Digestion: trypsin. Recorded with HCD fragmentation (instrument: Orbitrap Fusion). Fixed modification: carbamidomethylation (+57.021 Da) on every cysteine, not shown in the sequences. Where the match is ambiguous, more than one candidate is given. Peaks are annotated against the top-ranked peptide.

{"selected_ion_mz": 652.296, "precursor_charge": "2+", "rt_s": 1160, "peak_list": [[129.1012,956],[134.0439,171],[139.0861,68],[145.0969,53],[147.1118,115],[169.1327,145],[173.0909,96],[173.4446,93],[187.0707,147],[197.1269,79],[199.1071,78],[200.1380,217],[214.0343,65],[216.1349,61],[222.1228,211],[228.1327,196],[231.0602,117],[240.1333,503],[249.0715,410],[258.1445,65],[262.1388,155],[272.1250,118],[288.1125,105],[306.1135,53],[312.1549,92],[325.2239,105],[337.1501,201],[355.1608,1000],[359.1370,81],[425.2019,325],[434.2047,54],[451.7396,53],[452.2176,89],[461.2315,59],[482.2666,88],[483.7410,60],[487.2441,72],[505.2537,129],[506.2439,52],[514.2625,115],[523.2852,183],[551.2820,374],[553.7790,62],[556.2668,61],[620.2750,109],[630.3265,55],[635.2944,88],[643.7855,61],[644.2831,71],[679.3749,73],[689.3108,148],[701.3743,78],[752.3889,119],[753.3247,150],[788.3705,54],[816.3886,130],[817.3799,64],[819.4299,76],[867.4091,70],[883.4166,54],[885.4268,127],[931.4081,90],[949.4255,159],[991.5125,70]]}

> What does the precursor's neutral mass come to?
Evaluating 2 × (m/z − 1.00728) gives 1302.577 Da.

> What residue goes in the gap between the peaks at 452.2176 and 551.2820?
Subtraction gives 99.0644, which matches the residue mass of valine (V) (99.0684).

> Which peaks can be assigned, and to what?
* 134.0439 = y1
* 249.0715 = y2
* 949.4255 = y9
* 240.1333 = b2
* 355.1608 = b3
* 452.2176 = b4
* 551.2820 = b5
* 679.3749 = b6
* 883.4166 = b8
* 231.0602 = y2-H2O
* 689.3108 = y7-CH4SO
* 788.3705 = y8-CH4SO
* 885.4268 = y9-CH4SO
* 931.4081 = y9-H2O
* 222.1228 = b2-H2O
* 337.1501 = b3-H2O
* 434.2047 = b4-H2O
* 819.4299 = b8-CH4SO
* 483.7410 = b9-H2O++
* 991.5125 = b10-CH4SO
* 523.2852 = a5
* 643.7855 = p-NH3++
* 306.1135 = internal-GM[+15.9949]T
* 312.1549 = internal-DPV
* 325.2239 = internal-PVK
* 630.3265 = internal-PVKGM[+15.9949]T
* 644.2831 = p-NH3++ iso1

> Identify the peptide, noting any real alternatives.
[-17.0265]-QKDPVKGM[+15.9949]TADD (prob. 99%)

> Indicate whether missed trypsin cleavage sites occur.
It contains 2, located after K2 and K6.